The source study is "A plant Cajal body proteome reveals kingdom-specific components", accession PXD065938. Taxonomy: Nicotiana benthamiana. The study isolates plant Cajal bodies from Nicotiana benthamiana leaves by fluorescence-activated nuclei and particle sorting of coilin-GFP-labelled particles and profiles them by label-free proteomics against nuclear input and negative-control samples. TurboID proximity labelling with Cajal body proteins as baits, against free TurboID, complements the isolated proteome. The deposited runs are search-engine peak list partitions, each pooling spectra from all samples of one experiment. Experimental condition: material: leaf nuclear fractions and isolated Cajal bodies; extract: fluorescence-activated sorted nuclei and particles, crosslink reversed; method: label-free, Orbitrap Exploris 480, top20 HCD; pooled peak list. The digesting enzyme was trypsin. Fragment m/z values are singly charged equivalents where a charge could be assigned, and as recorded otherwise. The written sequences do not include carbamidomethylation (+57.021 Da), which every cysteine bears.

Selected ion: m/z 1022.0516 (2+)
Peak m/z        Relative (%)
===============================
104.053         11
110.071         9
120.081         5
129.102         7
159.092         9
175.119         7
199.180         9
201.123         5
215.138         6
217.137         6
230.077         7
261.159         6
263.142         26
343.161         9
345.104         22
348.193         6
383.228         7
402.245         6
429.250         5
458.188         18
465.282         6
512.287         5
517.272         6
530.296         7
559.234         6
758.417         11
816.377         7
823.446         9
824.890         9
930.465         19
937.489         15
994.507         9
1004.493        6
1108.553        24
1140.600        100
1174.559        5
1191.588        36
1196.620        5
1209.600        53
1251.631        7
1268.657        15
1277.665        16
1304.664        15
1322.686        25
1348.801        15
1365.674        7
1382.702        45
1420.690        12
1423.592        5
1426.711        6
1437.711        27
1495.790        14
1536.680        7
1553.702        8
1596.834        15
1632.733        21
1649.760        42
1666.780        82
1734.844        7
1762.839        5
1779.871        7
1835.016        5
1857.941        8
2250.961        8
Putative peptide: LFSVTINQPIGDAAVDNLR (99%)
PTMs: none
Share of listed intensity explained: 31%
Backbone bonds with an ion: 12 of 18
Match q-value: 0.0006
Source protein: Zinc finger BED domain-containing protein DAYSLEEPER (LOC107820186, A0A1S4CLT6)
Location: 373-391
Stretches of unproven order: L1-F2, P9-I10, G11-D12, A13-V15, N17-L18
Fragment ions: 175.119 y1 +R | 402.245 y3 +NL | 517.272 y4 +D | 758.417 y7 +AAV | 930.465 y9 +GD | 1140.600 y11 +PI | 1268.657 y12 +Q | 1382.702 y13 +N | 1495.790 y14 +I | 1596.834 y15 +T | 261.159 b2 +LF | 348.193 b3 +S | 1251.631 y12-NH3 | 1365.674 y13-NH3 | 429.250 b4-H2O | 530.296 b5-H2O | 343.161 internal DNL | 120.081 imm(F)